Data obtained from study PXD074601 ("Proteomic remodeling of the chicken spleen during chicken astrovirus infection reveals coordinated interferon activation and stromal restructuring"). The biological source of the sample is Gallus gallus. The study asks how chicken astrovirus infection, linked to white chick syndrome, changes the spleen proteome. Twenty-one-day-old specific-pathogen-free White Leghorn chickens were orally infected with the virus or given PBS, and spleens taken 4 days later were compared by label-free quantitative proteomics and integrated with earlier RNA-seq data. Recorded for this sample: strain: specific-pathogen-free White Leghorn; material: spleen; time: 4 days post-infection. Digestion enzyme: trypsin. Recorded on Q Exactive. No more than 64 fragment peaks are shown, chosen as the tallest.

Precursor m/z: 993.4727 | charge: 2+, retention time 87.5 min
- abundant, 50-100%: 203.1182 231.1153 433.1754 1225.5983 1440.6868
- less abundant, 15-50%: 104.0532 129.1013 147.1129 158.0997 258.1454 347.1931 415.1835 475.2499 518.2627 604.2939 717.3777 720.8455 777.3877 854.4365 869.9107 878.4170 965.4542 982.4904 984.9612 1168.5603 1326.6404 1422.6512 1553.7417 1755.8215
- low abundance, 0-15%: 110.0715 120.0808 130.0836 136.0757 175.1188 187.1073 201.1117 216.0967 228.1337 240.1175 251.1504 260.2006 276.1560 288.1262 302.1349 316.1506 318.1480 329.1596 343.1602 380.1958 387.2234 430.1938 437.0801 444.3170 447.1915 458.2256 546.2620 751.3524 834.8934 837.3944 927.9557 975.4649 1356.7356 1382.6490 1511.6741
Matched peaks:
a2+ 203.1182
b2+ 231.1153
y12+ 1440.6868
b4+ 433.1754
y10+ 1225.5983
y7+ 854.4365
y11+ 1326.6404
y15++ 878.4170
y5+ 604.2939
y15+ 1755.8215
y3+ 347.1931
p-NH3++ 984.9612
y1+ 147.1129
y6+ 717.3777
y13++ 777.3877
y1-H2O+ 129.1013
y4+ 475.2499
imm. M 104.0532
y8+ 982.4904
y2-H2O+ 258.1454
y12++ 720.8455
y9+ 1168.5603
a5+ 518.2627
y8-NH3+ 965.4542
y15-NH3++ 869.9107
y2+ 276.1560
int SDI 316.1506
b13+ 1511.6741
y4-NH3+ 458.2256
int VSD 302.1349
imm. H 110.0715
y14++ 834.8934
b3+ 318.1480
b5+ 546.2620
int NT 216.0967
b12+ 1382.6490
int IN 228.1337
y16++ 927.9557
int SDIN 430.1938
int HL 251.1504
int VS 187.1073
int DIN 343.1602
Possible peptides:
* MVSDINTGWQHLEQAEK - very high, 99%
Modifications: none
Molecular formula: C85H132N24O29S
Calculated monoisotopic mass: 1984.9313 Da
Error: -0.2 ppm
Explained intensity: 83%
Bond coverage: 16 of 16
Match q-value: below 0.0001
Protein: Alpha-actinin-4 (ACTN4, Q90734)
Position in protein: 372-388
Precursor neutral mass: 1984.931 Da